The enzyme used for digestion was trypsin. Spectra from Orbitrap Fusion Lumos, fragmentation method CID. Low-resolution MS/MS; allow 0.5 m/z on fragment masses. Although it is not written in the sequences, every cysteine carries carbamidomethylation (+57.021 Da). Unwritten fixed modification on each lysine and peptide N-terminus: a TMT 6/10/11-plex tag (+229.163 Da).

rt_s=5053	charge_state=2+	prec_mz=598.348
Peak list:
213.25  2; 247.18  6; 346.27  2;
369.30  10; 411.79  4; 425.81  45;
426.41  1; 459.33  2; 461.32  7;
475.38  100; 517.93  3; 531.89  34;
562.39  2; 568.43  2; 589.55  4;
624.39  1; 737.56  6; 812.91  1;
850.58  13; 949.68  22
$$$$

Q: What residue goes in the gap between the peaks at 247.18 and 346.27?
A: With a residue mass of 99.07, valine (V) matches the gap of 99.09.

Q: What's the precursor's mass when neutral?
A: 1194.681 Da, the result of (m/z minus 1.00728) times 2.

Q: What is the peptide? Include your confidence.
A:
  HEQILVLD (confidence 0.99)

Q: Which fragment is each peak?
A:
y2 +LD 247.18
y3 +V 346.27
y4 +L 459.33
b3 +HEQ 624.39
b4 +I 737.56
b4^2 369.30
b5 +L 850.58
b5^2 425.81
b6 +V 949.68
b6^2 475.38
b7^2 +L 531.89
parent-H2O^2 589.55

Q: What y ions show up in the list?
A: y2, y3 and y4.

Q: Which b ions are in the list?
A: b3, b4, b5, b6 and b7.

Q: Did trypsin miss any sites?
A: Zero missed sites.